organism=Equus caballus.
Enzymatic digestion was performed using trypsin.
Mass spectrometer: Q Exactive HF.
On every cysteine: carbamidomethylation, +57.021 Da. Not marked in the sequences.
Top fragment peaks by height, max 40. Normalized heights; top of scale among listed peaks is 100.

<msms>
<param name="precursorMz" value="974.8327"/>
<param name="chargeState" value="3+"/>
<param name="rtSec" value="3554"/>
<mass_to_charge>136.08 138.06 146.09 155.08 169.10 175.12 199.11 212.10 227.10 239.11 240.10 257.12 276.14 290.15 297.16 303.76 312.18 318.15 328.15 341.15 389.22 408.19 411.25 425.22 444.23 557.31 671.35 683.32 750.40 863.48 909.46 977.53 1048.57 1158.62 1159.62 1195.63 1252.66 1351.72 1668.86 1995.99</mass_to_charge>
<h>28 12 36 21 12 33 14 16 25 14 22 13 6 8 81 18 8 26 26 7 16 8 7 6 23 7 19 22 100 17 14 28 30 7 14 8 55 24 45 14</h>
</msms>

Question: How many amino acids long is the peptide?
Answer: It has 26 residues.

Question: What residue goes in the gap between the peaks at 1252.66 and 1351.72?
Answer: That is a gap of 99.06, so it matches valine (V) (residue mass 99.07).

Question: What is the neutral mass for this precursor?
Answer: M = (m/z − 1.00728) × 3 = 2921.476 Da.

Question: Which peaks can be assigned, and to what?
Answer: 175.12 y1, 312.18 y2, 411.25 y3, 750.40 y6, 863.48 y7, 977.53 y8, 1048.57 y9, 1195.63 y10, 1252.66 y11, 1351.72 y12, 1668.86 y15, 257.12 b2, 425.22 b4, 239.11 b2-H2O, 240.10 b2-NH3, 408.19 b4-NH3, 683.32 b6-NH3, 909.46 b8-H2O, 155.08 internal PG, 169.10 internal PA, 199.11 internal TP, 212.10 internal NP, 227.10 internal PE, 276.14 internal QF, 297.16 internal QPA, 318.15 internal PGY, 328.15 internal PET, 341.15 internal NPE, 389.22 internal QFI, 444.23 internal PAQF, 557.31 internal PAQFI, 671.35 internal PAQFIN, 136.08 immonium Y

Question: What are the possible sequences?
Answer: QQPAQFINPETPGYVGFANLPNQVHR
Chance of being right: 0.99

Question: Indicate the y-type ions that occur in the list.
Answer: y1, y2, y3, y6, y7, y8, y9, y10, y11, y12 and y15.

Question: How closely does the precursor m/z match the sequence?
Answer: The m/z calculates to 974.8264, so the error is +6.5 ppm.

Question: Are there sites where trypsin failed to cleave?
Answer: No site was missed.

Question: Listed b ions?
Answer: b2 and b4.